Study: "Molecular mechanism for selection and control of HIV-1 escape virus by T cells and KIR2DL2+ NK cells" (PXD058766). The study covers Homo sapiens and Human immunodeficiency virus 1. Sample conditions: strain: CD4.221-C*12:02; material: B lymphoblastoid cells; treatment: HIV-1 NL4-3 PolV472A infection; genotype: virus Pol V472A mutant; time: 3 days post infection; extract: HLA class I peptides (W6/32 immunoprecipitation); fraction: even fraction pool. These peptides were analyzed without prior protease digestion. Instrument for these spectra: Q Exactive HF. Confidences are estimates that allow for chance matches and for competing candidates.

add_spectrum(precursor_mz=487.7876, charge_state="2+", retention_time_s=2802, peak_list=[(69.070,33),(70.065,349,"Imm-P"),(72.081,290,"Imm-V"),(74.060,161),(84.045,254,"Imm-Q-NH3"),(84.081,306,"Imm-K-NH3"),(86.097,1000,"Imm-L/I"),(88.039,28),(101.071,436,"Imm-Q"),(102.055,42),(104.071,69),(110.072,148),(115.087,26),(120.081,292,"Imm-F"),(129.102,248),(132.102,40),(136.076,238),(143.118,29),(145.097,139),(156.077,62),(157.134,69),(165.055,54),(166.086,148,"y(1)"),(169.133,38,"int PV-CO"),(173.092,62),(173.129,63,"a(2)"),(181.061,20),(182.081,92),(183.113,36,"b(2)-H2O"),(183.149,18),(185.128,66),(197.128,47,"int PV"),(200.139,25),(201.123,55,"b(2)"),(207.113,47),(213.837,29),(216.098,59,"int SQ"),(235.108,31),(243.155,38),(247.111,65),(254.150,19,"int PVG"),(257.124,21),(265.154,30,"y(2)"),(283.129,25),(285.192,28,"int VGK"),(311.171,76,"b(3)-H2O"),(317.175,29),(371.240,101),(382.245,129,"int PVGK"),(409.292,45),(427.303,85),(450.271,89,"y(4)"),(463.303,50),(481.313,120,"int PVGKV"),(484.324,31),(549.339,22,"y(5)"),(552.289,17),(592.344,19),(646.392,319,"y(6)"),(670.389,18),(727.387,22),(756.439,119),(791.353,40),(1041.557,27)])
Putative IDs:
  ISQPVGKVF, 99%
PTMs: none | Elemental formula: C46H75N11O12 | Mass error: +1.0 ppm | Explained intensity: 62% | Cleavages seen: 6 of 8 | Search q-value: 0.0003 | Protein match: Transmembrane protein 237 (TMEM237, Q96Q45) | Residues: 172-180 | Measured neutral mass: 973.561 Da | Order not shown by the fragments: I1-S2, G6-K7